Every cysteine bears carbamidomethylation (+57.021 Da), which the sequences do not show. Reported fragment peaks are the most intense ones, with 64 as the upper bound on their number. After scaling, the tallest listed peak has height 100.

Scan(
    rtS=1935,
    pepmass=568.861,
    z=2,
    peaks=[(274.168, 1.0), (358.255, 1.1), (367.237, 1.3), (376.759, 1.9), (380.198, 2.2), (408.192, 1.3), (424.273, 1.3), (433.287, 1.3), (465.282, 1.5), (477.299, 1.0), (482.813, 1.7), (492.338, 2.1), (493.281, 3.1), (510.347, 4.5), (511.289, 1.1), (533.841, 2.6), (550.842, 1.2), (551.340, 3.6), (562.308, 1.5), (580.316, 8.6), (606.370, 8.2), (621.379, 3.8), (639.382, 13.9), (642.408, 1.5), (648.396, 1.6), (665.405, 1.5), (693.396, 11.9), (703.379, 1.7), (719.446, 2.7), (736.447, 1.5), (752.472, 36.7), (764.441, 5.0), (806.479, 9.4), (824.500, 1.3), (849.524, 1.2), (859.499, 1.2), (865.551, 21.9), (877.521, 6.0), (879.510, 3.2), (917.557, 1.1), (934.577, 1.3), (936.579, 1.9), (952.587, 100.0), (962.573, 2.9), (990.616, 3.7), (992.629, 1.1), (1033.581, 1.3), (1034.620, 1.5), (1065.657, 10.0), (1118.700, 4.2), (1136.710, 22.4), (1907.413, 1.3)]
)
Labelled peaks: y8 952.587 | y6 752.472 | precursor 1136.710 | y7 865.551 | y5 639.382 | y9 1065.657 | b8 877.521 | b7 764.441 | y4 510.347 | y5-H2O 621.379 | b9 990.616 | int(LLEH) 493.281 | int(LEH) 380.198 | b4-H2O 367.237 | y8-H2O 934.577 | y7-H2O²⁺ 424.273 | y7²⁺ 433.287 | a8 849.524 | b8-H2O 859.499
Likeliest peptide: ALSLLEHLIK (99%)
PTMs: none; Molecular formula: C53H93N13O14; Theoretical neutral mass: 1135.6965 Da; Explained intensity: 73%; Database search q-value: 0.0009; Measured neutral mass: 1135.707 Da; Order not shown by the fragments: none

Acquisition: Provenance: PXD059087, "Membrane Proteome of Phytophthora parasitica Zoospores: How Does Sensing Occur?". The material is from Phytophthora nicotianae. Sample conditions: material: zoospore flagella membrane fraction; time: zoospore stage; medium: V8 liquid medium, then 2% water agar for 7 days, zoospores released in water; extract: membrane-enriched (Mem-PER), SDS-PAGE gel band in-gel tryptic digest. The proteins had been digested by trypsin. The instrument in this experiment was timsTOF Pro.